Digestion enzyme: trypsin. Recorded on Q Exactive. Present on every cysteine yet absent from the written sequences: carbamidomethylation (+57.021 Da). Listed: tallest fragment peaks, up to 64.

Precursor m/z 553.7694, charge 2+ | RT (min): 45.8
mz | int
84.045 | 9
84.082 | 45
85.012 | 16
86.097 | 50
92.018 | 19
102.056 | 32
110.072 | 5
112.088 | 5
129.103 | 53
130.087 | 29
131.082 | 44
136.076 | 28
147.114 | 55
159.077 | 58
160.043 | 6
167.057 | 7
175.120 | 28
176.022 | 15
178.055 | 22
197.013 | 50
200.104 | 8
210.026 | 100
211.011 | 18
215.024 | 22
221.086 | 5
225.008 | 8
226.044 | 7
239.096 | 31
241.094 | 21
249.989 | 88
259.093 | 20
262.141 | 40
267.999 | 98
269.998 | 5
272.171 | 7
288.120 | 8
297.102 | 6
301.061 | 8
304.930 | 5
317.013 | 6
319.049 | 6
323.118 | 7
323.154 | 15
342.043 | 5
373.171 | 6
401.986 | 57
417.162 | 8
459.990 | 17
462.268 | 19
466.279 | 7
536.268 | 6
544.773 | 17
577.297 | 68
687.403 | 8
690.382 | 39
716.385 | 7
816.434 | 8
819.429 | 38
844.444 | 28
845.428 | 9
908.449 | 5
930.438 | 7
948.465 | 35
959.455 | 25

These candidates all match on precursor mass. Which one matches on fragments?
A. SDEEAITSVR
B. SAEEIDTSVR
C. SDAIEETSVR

Which one? B, SAEEIDTSVR.

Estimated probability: 99%
Fragment assignments:
imm E-H2O	84.045
imm L/I	86.097
imm E	102.056
imm R-NH3	112.088
a2	131.082
b2	159.077
y1	175.120
b3	288.120
b4	417.162
y4	462.268
p-H2O^2	544.773
y5	577.297
y6	690.382
y7	819.429
y8	948.465